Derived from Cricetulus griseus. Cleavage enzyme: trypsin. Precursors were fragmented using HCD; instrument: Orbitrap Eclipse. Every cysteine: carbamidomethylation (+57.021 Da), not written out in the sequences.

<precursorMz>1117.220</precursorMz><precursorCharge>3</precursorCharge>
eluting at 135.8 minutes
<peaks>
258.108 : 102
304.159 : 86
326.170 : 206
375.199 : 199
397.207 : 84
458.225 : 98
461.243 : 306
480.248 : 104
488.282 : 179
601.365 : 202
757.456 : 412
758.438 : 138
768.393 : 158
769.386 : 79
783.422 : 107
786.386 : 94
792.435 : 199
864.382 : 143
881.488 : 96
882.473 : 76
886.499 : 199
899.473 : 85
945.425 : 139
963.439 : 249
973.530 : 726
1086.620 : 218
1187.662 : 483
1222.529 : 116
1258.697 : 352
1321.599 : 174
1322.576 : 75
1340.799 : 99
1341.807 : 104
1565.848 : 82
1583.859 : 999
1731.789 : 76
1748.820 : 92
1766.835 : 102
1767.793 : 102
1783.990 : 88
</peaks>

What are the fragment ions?
ion	m/z
int EQ	258.108
y2	304.159
int LPD	326.170
y3	375.199
int PDLA	397.207
b4	458.225
y4	488.282
y5	601.365
y7	757.456
y15-H2O(2+)	783.422
y15(2+)	792.435
b7	864.382
y8	886.499
b8-H2O	945.425
b8	963.439
y9	973.530
y10	1086.620
y11	1187.662
b11	1222.529
y12	1258.697
b12	1321.599
y15-H2O	1565.848
y15	1583.859
y17	1783.990

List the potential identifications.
{"SLEQYDQVSDGVSGTSLPDLATLSEGVLLAER": 0.99}

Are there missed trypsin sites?
No missed sites.